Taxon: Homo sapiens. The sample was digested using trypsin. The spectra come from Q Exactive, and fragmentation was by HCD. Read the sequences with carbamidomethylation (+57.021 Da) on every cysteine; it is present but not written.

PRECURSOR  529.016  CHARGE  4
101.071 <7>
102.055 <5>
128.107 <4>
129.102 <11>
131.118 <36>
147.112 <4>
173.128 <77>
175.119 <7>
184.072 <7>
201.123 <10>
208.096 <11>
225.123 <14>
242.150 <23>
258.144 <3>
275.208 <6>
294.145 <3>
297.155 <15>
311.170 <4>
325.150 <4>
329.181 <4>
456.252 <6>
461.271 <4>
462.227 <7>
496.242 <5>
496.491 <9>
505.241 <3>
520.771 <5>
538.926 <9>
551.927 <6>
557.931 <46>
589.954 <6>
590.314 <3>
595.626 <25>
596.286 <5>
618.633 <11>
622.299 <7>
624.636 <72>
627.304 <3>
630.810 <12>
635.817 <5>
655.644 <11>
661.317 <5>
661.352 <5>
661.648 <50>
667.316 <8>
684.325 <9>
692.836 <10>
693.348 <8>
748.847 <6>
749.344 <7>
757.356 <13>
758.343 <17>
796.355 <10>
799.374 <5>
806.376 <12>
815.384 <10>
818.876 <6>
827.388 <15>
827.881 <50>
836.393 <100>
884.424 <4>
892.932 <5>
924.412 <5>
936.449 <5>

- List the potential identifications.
  1. LQSIGTENTEENRRFYR 0.99

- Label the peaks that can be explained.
  836.39 y13^2; 173.13 int. SI-28; 624.64 y15^3; 827.88 y13-17^2; 557.93 y13^3; 595.63 y14^3; 242.15 b2; 827.39 y13-18^2; 225.12 b2-17; 757.36 y11^2; 692.84 y10^2; 201.12 int. SI; 538.93 y12^3; 684.33 y10-17^2; 667.32 y16^3; 101.07 immonium Q; 175.12 y1; 749.34 y11-17^2 iso1; 462.23 y10^3; 748.85 y11-17^2; 456.25 y6^2; 799.37 y12-17^2; 635.82 y9^2; 520.77 y7^2; 892.93 y14^2; 936.45 y15^2; 102.06 immonium E; 311.17 b3-18; 884.42 y14-17^2; 329.18 b3; 505.24 y11^3; 627.30 y9-17^2; 258.14 int. SIG

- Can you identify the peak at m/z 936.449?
  m/z 936.449 is identified as y15^2, representing the last 15 residues (SIGTENTEENRRFYR), charge 2+.

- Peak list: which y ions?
  y1, y6, y7, y9, y10, y11, y12, y13, y14, y15 and y16.